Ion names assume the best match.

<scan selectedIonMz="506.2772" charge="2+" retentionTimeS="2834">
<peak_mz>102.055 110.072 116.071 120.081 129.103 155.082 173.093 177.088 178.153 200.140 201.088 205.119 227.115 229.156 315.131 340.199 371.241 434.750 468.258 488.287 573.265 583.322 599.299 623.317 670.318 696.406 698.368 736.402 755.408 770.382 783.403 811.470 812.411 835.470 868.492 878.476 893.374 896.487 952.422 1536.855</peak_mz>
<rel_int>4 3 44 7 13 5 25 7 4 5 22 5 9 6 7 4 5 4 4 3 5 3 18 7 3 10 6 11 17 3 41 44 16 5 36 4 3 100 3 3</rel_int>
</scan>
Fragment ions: 116.071 [y1 +P]; 229.156 [y2 +L]; 811.470 [y7]; 201.088 [b2 +AE]; 573.265 [b5 +SER]; 670.318 [b6 +P]; 783.403 [b7 +I]; 896.487 [b8 +L]; 878.476 [b8-H2O]; 173.093 [a2]; 755.408 [a7]; 868.492 [a8]; 102.055 [E immonium]
Proposed peptides:
1) AESERPILP | 0.99
Modifications: none; Precursor error: +0.2 ppm; Matched intensity: 67%; Backbone bonds with an ion: 5 of 8; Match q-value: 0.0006; Protein: Microprocessor complex subunit DGCR8 (DGCR8, Q8WYQ5)
Apparently also in the isolation window: AENVMQIHA, charge 2, m/z 506.75; its peaks: 227.115 [y2]; 315.131 [b3]; 340.199 [y3]; 468.258 [y4]; 599.299 [y5]; 698.368 [y6]; 812.411 [y7]

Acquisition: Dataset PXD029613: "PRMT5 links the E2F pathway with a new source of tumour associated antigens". Source species: Homo sapiens. Recorded for this sample: strain: HCT116; material: colon cancer cells. The peptides under study were measured in the absence of a protease digestion step. The instrument was Orbitrap Fusion Lumos.